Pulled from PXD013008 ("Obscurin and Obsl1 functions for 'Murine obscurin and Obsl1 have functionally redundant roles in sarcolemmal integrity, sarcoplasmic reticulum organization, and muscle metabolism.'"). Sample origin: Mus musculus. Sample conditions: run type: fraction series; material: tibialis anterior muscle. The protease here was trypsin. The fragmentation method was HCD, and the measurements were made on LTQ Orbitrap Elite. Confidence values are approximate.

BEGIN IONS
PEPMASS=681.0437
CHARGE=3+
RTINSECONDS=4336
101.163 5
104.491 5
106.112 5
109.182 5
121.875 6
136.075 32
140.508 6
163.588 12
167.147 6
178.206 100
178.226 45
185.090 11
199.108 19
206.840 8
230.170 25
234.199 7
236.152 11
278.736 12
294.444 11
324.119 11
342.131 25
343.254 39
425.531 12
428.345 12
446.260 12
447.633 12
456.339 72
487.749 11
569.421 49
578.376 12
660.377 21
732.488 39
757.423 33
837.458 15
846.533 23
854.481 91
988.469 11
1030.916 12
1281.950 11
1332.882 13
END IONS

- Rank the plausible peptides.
  * (+229.16)-LLIYNPEDPPGSEVLR (prob. 99%)

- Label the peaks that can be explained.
  660.377 y(6)+ | 757.423 y(7)+ | 854.481 y(8)+ | 343.254 b(1)+ | 456.339 b(2)+ | 569.421 b(3)+ | 732.488 b(4)+ | 846.533 b(5)+ | 837.458 y(8)-NH3+ | 428.345 a(2)+ | 324.119 PED-H2O internal | 342.131 PED internal | 136.075 imm Y | 230.170 intact tag

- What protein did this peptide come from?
  Serum paraoxonase/lactonase 3 (Pon3, Q62087), residues 290 to 305.

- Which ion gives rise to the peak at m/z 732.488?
  The ion b(4)+ gives the peak at m/z 732.488; it corresponds to the first 4 residues (LLIY), charge 1+.

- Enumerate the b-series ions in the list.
  b1, b2, b3, b4 and b5.

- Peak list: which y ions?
  y6, y7 and y8.